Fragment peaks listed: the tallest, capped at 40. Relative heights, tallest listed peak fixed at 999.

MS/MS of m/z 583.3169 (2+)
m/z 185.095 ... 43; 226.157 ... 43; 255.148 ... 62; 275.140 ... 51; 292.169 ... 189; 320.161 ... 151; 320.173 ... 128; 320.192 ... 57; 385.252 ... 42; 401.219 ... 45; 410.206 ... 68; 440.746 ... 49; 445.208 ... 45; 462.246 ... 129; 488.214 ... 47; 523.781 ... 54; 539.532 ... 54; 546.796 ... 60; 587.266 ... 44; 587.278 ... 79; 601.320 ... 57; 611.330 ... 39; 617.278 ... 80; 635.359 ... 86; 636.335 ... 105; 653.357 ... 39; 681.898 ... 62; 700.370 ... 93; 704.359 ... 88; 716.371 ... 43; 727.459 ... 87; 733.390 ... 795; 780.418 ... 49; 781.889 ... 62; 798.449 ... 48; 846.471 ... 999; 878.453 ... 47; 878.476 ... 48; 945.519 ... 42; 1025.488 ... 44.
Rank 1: [Carbamidomethyl]-YVLPNFEVK
Certainty: doubtful, 35%
Lower-ranked matches: something else - leaning, 65%
Precursor neutral mass: 1164.619 Da
Labelled peaks:
a2: 292.169
b2: 320.161
int. PNFE: 488.214
y5: 636.335
y6-NH3: 716.371
y6: 733.390
y7: 846.471

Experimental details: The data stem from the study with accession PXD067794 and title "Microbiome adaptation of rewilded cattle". Sample organism: Bos taurus. Sample details: material: feces; setting: rewilded free-ranging herd, forest and coastal foraging; extract: microbial cell protein, in-gel tryptic digest. Peptides were produced with trypsin as the protease. The experiment used timsTOF Pro as its mass spectrometer.